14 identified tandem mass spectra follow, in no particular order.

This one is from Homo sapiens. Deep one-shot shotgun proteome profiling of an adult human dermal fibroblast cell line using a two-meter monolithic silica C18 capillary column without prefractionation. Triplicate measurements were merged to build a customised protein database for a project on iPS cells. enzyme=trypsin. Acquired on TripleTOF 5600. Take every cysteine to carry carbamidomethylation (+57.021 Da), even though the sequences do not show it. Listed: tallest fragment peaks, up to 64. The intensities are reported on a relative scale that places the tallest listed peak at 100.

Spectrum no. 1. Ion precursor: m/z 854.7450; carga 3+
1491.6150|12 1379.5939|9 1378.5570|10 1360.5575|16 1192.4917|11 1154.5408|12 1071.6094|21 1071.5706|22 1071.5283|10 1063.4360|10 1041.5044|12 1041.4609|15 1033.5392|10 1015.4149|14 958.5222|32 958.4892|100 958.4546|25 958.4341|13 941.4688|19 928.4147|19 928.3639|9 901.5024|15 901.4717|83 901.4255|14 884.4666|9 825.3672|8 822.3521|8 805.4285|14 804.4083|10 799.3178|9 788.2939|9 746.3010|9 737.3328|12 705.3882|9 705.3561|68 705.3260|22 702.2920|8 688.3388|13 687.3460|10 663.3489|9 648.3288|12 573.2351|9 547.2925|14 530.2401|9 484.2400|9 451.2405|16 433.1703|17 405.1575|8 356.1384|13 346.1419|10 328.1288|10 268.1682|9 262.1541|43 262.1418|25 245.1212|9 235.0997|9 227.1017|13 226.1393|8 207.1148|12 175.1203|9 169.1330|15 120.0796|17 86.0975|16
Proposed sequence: ESFSPEEKEEGELIGPVGTGLDSR - probable
Modifications: none
Elemental formula: C109H172N28O43
From protein: Protein AHNAK2 (AHNAK2, Q8IVF2)
Taxon: Homo sapiens
Residues the ladder does not order: E1-E10, G11-E12, G20-D22
Peaks accounted for:
* 958.4892 = y10
* 901.4717 = y9
* 705.3561 = y7
* 262.1541 = y2
* 1071.5706 = y11
* 941.4688 = y10-NH3
* 120.0796 = immonium F
* 433.1703 = b4-H2O
* 451.2405 = y9^2
* 86.0975 = immonium L/I
* 1360.5575 = b12-H2O
* 547.2925 = y5
* 227.1017 = int PE
* 688.3388 = y7-NH3
* 648.3288 = y6
* 737.3328 = b13-H2O^2
* 1192.4917 = b10
* 804.4083 = y8
* 687.3460 = y7-H2O
* 346.1419 = b3-H2O
* 1378.5570 = b12
* 484.2400 = int PEEK
* 245.1212 = y2-NH3
* 175.1203 = y1

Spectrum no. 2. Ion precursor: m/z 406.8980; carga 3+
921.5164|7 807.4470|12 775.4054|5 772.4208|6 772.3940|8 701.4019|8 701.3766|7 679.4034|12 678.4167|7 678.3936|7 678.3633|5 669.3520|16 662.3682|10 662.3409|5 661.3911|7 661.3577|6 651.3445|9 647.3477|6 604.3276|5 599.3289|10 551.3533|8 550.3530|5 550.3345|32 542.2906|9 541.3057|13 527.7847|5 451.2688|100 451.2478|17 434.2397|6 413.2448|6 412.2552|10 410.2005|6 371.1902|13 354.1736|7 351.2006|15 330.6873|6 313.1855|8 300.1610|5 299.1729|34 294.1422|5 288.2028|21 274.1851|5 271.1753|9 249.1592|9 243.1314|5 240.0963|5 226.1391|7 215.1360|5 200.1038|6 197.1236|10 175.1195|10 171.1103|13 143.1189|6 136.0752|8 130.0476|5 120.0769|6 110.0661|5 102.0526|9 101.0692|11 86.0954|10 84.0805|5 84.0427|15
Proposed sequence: VAQLEQVYIR - confident
Modifications: none
Elemental formula: C55H91N15O16
From protein: Small nuclear ribonucleoprotein Sm D3 (SNRPD3, P62318)
Taxon: Homo sapiens
Residues the ladder does not order: V1-A2
Peaks accounted for:
* 451.2688 = y3
* 299.1729 = b3
* 550.3345 = y4
* 288.2028 = y2
* 669.3520 = b6
* 541.3057 = b5
* 371.1902 = int QLE
* 171.1103 = b2
* 807.4470 = y6
* 412.2552 = b4
* 86.0954 = immonium L/I
* 175.1195 = y1
* 271.1753 = a3
* 651.3445 = b6-H2O
* 136.0752 = immonium Y
* 313.1855 = int AQL
* 226.1391 = y3^2
* 678.3936 = y5
* 661.3577 = y5-NH3
* 200.1038 = int AQ
* 143.1189 = a2
* 434.2397 = y3-NH3

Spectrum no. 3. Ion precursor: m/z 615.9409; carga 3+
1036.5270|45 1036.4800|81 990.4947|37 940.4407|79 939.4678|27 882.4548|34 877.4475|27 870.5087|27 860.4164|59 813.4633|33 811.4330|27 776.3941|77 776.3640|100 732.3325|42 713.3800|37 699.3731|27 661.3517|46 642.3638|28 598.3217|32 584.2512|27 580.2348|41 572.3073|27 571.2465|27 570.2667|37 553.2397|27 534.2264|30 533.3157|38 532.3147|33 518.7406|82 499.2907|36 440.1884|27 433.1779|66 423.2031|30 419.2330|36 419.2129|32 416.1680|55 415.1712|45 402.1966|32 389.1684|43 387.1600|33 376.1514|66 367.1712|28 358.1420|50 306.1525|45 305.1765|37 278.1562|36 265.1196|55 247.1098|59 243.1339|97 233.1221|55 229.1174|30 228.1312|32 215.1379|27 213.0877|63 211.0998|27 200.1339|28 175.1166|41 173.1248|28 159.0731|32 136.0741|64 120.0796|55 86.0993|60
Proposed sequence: EYTGFPDPYDELNTGK - probable
Modifications: none
Elemental formula: C83H116N18O30
From protein: Myoferlin (MYOF, Q9NZM1)
Taxon: Homo sapiens
Residues the ladder does not order: E1-D7, P8-Y9, T14-K16
Peaks accounted for:
* 776.3640 = y7
* 518.7406 = y9^2
* 1036.4800 = y9
* 376.1514 = b3-H2O
* 433.1779 = b4-H2O
* 136.0741 = immonium Y
* 86.0993 = immonium L/I
* 265.1196 = a2
* 120.0796 = immonium F
* 661.3517 = y6
* 580.2348 = b5-H2O
* 305.1765 = y3
* 419.2330 = y4
* 532.3147 = y5
* 402.1966 = y4-NH3

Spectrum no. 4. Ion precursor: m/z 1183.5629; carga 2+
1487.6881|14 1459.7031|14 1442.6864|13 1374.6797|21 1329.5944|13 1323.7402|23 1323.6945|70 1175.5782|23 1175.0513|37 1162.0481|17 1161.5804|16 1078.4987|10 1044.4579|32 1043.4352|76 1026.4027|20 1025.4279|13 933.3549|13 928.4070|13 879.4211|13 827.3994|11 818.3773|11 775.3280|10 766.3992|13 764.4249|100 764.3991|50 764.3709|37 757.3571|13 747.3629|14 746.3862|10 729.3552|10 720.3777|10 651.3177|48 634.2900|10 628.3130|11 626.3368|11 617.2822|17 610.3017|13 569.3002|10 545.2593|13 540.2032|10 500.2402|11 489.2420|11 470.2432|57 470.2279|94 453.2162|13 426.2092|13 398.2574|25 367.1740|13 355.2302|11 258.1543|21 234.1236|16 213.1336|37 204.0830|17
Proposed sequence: RTPDGTENGDFLALDLGGTNFR - probable
Modifications: none
Elemental formula: C101H156N30O36
From protein: Hexokinase-1 (HK1, P19367)
Taxon: Homo sapiens
Residues the ladder does not order: R1-T2, P3-D4, G5-T6, N8-G9, F11-L14, G17-R22
Peaks accounted for:
* 1043.4352 = b10
* 1323.6945 = y12
* 470.2432 = b4
* 764.3991 = y7
* 651.3177 = y6
* 1175.0513 = precursor-NH3^2
* 258.1543 = b2
* 1026.4027 = b10-NH3
* 747.3629 = y7-NH3
* 1459.7031 = a14
* 1487.6881 = b14
* 928.4070 = b9
* 610.3017 = b6-H2O
* 757.3571 = b7
* 879.4211 = y8
* 453.2162 = b4-NH3
* 1025.4279 = b10-H2O
* 628.3130 = b6
* 634.2900 = y6-NH3
* 746.3862 = y7-H2O

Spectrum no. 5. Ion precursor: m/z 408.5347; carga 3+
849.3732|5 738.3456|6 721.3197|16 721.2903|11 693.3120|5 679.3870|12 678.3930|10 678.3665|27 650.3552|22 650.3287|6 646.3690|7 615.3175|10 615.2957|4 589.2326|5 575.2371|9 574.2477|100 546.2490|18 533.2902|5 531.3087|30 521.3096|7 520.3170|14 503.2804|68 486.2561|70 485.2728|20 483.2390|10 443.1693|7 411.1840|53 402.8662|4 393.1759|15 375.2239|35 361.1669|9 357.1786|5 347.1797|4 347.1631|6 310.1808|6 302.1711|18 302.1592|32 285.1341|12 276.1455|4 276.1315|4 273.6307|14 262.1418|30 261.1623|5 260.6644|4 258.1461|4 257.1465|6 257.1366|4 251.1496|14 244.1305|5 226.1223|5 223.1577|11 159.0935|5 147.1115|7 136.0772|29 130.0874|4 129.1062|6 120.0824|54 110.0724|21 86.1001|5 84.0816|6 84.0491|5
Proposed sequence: HICYFQIDK - confident
Modifications: only the fixed ones
Elemental formula: C56H82N14O15S
From protein: Dipeptidyl peptidase 4 (DPP4, P27487)
Taxon: Homo sapiens
Residues the ladder does not order: H1-I2
Peaks accounted for:
* 574.2477 = b4
* 486.2561 = y4-NH3
* 503.2804 = y4
* 120.0824 = immonium F
* 411.1840 = b3
* 375.2239 = y3
* 262.1418 = y2
* 136.0772 = immonium Y
* 650.3552 = y5
* 110.0724 = immonium H
* 485.2728 = y4-H2O
* 546.2490 = a4
* 721.3197 = b5
* 393.1759 = b3-H2O
* 251.1496 = b2
* 223.1577 = a2
* 361.1669 = b5^2
* 147.1115 = y1
* 84.0816 = immonium K-NH3
* 849.3732 = b6
* 357.1786 = int QID
* 244.1305 = y2-H2O
* 130.0874 = y1-NH3
* 402.8662 = precursor-NH3^3

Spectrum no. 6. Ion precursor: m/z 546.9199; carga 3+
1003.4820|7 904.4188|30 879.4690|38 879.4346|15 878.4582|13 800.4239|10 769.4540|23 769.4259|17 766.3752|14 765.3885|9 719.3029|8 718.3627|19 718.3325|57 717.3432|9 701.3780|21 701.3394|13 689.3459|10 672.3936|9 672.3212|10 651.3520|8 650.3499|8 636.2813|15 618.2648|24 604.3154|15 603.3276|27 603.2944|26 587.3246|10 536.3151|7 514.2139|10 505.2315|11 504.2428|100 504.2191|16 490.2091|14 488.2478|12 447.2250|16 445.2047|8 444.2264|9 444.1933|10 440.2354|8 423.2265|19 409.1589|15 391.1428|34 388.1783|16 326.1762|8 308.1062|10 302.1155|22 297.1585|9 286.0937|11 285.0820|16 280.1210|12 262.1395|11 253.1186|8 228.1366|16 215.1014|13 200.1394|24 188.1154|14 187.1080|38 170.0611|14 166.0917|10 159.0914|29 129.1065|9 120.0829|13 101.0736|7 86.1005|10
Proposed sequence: NICFTVWDVGGQDK - confident
Modifications: only the fixed ones
Elemental formula: C72H107N19O23S
From protein: ADP-ribosylation factor 5 (ARF5, P84085)
Taxon: Homo sapiens
Residues the ladder does not order: N1-I2, C3-T5, D8-V9, G11-Q12, D13-K14
Peaks accounted for:
* 504.2428 = y5
* 718.3325 = y7
* 904.4188 = y8
* 159.0914 = immonium W
* 200.1394 = a2
* 618.2648 = b5-H2O
* 447.2250 = y4
* 228.1366 = b2
* 636.2813 = b5
* 120.0829 = immonium F
* 262.1395 = y2
* 444.1933 = y8-NH3^2
* 717.3432 = b6-H2O
* 1003.4820 = y9

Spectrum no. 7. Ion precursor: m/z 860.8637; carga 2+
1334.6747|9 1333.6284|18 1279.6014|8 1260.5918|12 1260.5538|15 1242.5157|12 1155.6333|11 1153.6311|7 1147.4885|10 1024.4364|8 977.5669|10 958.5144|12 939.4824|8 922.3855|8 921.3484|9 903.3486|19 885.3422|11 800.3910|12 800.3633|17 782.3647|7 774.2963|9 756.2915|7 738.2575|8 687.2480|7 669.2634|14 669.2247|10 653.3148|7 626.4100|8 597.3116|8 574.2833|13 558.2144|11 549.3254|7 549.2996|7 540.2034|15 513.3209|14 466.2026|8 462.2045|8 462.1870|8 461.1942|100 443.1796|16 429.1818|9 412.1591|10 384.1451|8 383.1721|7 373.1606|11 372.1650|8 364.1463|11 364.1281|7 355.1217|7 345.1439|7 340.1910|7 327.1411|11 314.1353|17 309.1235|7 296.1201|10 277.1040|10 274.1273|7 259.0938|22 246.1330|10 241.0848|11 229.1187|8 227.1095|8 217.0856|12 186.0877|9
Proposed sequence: EGEGGQESFPELPSEE - confident
Modifications: none
Elemental formula: C72H105N17O32
From protein: Protein Niban 1 (NIBAN1, Q9BZQ8)
Taxon: Homo sapiens
Residues the ladder does not order: E1-Q6, P10-E11
Peaks accounted for:
* 461.1942 = y4
* 259.0938 = y2-H2O
* 903.3486 = b9-H2O
* 314.1353 = int PSE
* 800.3633 = y7
* 443.1796 = y4-H2O
* 1260.5538 = b12
* 540.2034 = b6-H2O
* 574.2833 = y5
* 1242.5157 = b12-H2O
* 558.2144 = b6
* 277.1040 = y2
* 774.2963 = b8
* 921.3484 = b9
* 186.0877 = int GQ
* 756.2915 = b8-H2O
* 364.1281 = y3
* 355.1217 = b4-H2O
* 687.2480 = b7
* 782.3647 = y7-H2O
* 653.3148 = int PELPSE

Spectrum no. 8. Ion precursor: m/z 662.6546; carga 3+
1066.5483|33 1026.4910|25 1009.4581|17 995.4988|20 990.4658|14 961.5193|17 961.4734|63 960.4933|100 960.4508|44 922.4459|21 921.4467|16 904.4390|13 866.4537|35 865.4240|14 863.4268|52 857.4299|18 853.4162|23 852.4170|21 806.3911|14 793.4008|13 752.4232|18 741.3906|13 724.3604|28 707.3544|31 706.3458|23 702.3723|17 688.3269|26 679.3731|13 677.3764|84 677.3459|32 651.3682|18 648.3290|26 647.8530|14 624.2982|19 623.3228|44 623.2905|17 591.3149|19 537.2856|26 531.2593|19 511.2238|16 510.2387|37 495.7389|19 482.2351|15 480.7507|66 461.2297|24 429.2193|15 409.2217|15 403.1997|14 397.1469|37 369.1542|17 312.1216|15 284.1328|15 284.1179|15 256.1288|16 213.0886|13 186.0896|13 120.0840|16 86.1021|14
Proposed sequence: DSGHLLTQSSPGEPTGFQK - probable
Modifications: none
Elemental formula: C85H132N24O31
From protein: Nesprin-3 (SYNE3, Q6ZMZ3)
Taxon: Homo sapiens
Residues the ladder does not order: D1-H4, E13-K19
Peaks accounted for:
* 960.4933 = y9
* 480.7507 = y9^2
* 863.4268 = y8
* 623.3228 = b6
* 510.2387 = b5
* 397.1469 = b4
* 724.3604 = b7
* 1026.4910 = b10
* 461.2297 = b9-H2O^2
* 706.3458 = b7-H2O
* 853.4162 = b8 iso1
* 852.4170 = b8
* 531.2593 = int PTGFQ
* 623.2905 = y12-NH3^2
* 369.1542 = a4
* 1009.4581 = b10-NH3
* 256.1288 = int PTG
* 921.4467 = b9-H2O
* 482.2351 = a5
* 403.1997 = int PTGF
* 806.3911 = y7

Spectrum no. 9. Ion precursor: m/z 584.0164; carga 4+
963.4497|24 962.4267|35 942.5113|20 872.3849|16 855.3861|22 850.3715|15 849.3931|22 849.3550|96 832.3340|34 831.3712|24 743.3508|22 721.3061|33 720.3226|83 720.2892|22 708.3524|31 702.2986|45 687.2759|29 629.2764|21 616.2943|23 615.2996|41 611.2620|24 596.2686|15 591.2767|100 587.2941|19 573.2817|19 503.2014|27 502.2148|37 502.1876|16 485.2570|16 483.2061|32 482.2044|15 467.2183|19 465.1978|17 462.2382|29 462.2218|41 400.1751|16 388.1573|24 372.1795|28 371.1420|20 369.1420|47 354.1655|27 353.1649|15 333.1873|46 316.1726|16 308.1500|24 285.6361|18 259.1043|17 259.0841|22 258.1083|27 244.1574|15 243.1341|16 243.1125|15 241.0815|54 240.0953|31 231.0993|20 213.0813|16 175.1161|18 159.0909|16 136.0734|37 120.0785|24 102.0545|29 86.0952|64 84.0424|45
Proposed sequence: MQQNIQELEEQLEEEESAR - confident
Modifications: none
Elemental formula: C94H153N27O40S
From protein: Myosin-9 (MYH9, P35579)
Taxon: Homo sapiens
Residues the ladder does not order: M1-Q3, L8-Q11, S17-A18
Peaks accounted for:
* 591.2767 = y5
* 849.3550 = y7
* 720.3226 = y6
* 86.0952 = immonium L/I
* 333.1873 = y3
* 702.2986 = y6-H2O
* 615.2996 = b5
* 502.2148 = b4
* 962.4267 = y8
* 832.3340 = y7-NH3
* 102.0545 = immonium E
* 462.2382 = y4
* 388.1573 = b3
* 743.3508 = b6
* 371.1420 = b3-NH3
* 587.2941 = a5
* 175.1161 = y1
* 872.3849 = b7

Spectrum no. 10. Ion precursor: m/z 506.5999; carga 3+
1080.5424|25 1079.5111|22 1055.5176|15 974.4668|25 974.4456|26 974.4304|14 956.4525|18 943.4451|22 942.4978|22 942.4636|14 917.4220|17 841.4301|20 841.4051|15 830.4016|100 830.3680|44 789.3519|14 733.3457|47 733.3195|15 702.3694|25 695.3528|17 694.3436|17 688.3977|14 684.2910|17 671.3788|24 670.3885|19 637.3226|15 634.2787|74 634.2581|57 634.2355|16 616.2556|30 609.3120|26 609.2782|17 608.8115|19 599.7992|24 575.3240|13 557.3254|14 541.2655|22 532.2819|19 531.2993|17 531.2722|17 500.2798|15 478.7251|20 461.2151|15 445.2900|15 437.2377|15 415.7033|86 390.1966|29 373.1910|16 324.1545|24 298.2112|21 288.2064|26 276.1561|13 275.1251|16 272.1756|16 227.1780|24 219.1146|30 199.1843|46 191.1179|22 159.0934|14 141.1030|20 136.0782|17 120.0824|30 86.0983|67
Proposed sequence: IIAFVGSPVEDNEK - confident
Modifications: none
Elemental formula: C68H108N16O23
From protein: 26S proteasome non-ATPase regulatory subunit 4 (PSMD4, P55036)
Taxon: Homo sapiens
Residues the ladder does not order: F4-V5, E10-D11, E13-K14
Peaks accounted for:
* 830.4016 = y7
* 415.7033 = y7^2
* 86.0983 = immonium L/I
* 634.2581 = y5
* 733.3457 = y6
* 199.1843 = a2
* 616.2556 = y5-H2O
* 120.0824 = immonium F
* 219.1146 = int AF
* 390.1966 = y3
* 974.4456 = y9
* 227.1780 = b2
* 191.1179 = int AF-CO
* 298.2112 = b3
* 478.7251 = y9-H2O^2
* 670.3885 = b7-H2O
* 917.4220 = y8
* 694.3436 = y13-NH3^2
* 1055.5176 = y10-H2O
* 688.3977 = b7
* 276.1561 = y2

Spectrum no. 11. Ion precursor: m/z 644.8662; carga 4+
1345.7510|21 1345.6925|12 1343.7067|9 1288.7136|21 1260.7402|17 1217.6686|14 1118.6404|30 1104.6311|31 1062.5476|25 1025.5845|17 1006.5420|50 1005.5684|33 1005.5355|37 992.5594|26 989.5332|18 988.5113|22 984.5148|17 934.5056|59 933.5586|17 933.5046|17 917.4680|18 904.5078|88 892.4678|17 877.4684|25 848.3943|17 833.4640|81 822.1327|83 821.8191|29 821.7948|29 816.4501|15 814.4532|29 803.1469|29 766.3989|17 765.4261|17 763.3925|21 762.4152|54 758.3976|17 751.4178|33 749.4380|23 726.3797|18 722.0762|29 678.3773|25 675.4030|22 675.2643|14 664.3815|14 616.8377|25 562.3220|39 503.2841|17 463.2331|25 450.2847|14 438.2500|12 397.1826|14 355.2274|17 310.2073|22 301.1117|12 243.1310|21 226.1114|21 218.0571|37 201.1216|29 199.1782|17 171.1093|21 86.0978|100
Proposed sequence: IGLETSLRYAIQLITAASLVCRK - confident
Modifications: only the fixed ones
Elemental formula: C114H198N32O33S
From protein: RuvB-like 2 (RUVBL2, Q9Y230)
Taxon: Homo sapiens
Residues the ladder does not order: G2-E4, T5-I11, V20-K23
Peaks accounted for:
* 86.0978 = immonium L/I
* 904.5078 = y8
* 822.1327 = y22^3 iso1
* 833.4640 = y7
* 762.4152 = y6
* 562.3220 = y4
* 1005.5355 = y9
* 1118.6404 = y10
* 722.0762 = y19^3
* 821.7948 = y22^3
* 675.4030 = y5
* 988.5113 = y9-NH3
* 1345.7510 = b12
* 503.2841 = y9^2
* 816.4501 = y7-NH3
* 664.3815 = b12-H2O^2
* 1217.6686 = b11

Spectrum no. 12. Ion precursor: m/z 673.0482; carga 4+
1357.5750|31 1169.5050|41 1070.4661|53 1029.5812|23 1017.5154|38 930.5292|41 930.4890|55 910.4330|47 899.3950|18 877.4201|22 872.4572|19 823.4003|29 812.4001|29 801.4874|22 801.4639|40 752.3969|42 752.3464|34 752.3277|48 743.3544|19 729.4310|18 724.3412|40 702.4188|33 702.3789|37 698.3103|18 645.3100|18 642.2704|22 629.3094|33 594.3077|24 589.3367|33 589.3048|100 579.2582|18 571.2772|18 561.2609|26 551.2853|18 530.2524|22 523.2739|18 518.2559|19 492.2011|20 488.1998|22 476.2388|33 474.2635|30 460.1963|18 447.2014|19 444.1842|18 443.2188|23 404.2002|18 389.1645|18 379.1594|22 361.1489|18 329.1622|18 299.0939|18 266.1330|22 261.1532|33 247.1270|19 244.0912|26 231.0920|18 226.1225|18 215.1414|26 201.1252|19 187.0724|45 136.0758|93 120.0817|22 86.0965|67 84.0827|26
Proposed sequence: YTNLSYIGEGAYGMVCSAYDNVNK - probable
Modifications: only the fixed ones
Elemental formula: C117H173N29O40S2
From protein: Mitogen-activated protein kinase 1 (MAPK1, P28482)
Taxon: Homo sapiens
Residues the ladder does not order: Y1-N3, L4-Y12, G13-M14, N21-V22, N23-K24
Peaks accounted for:
* 589.3048 = y5
* 136.0758 = immonium Y
* 86.0965 = immonium L/I
* 1070.4661 = y9
* 752.3277 = y13-NH3^2
* 910.4330 = y8
* 1169.5050 = y10
* 724.3412 = b6-H2O
* 752.3464 = y6
* 261.1532 = y2
* 1357.5750 = y12
* 474.2635 = y4
* 823.4003 = y7
* 244.0912 = int GEG
* 561.2609 = b5-H2O
* 379.1594 = b3
* 642.2704 = y11-NH3^2
* 447.2014 = y8-NH3^2
* 361.1489 = b3-H2O
* 571.2772 = y5-H2O

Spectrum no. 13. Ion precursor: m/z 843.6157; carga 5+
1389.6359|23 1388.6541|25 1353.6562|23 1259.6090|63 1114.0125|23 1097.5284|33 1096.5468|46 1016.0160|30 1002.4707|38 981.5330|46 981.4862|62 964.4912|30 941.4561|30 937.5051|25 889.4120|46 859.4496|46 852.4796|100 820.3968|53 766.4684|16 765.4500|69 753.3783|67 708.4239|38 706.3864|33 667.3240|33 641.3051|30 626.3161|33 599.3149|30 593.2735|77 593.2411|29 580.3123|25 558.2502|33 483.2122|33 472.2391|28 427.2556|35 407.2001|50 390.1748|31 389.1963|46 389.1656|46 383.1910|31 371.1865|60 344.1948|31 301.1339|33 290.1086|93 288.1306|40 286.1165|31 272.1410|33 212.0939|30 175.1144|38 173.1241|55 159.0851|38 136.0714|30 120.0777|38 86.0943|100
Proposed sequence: KYSVWVGGSILASLSTFQQMWISKQEYDESGPSIVHR - probable
Modifications: none
Elemental formula: C191H289N49O57S
Residues the ladder does not order: K1-S9, I10-S15, T16-M20, W21-Q25, P32-R37
Peaks accounted for:
* 852.4796 = y8
* 86.0943 = immonium L/I
* 765.4500 = y7
* 1259.6090 = y11
* 1096.5468 = y10
* 859.4496 = b8-H2O
* 981.5330 = y9
* 889.4120 = y22^3
* 708.4239 = y6
* 344.1948 = int SKQ
* 964.4912 = b9
* 1016.0160 = y17^2
* 1388.6541 = y12

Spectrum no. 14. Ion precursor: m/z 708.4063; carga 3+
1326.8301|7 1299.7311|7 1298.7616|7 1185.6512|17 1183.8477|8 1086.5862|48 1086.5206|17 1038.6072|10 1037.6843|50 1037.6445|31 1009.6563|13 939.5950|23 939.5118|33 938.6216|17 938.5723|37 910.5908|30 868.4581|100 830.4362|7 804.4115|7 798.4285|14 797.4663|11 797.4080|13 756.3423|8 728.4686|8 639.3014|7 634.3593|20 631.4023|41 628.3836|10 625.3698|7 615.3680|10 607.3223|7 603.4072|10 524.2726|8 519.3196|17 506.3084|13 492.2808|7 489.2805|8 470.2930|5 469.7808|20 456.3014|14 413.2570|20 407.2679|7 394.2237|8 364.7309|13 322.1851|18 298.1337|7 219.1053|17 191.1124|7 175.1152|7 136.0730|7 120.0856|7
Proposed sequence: IRFTLPPLVFAAYQLAFR - confident
Modifications: none
Elemental formula: C105H159N25O22
From protein: Vacuolar protein sorting-associated protein 35 (VPS35, Q96QK1)
Taxon: Homo sapiens
Residues the ladder does not order: I1-L5, A12-Y13, L15-A16, F17-R18
Peaks accounted for:
* 868.4581 = y7
* 1086.5862 = y9
* 631.4023 = b5
* 938.5723 = b8
* 939.5118 = y8
* 1037.6445 = b9
* 910.5908 = a8
* 634.3593 = y5
* 413.2570 = b7^2
* 322.1851 = y2
* 1185.6512 = y10
* 519.3196 = b9^2
* 364.7309 = b6^2
* 506.3084 = y4
* 1009.6563 = a9
* 628.3836 = b11^2
* 489.2805 = y4-NH3
* 625.3698 = int PPLVFA
* 136.0730 = immonium Y
* 407.2679 = int PPLV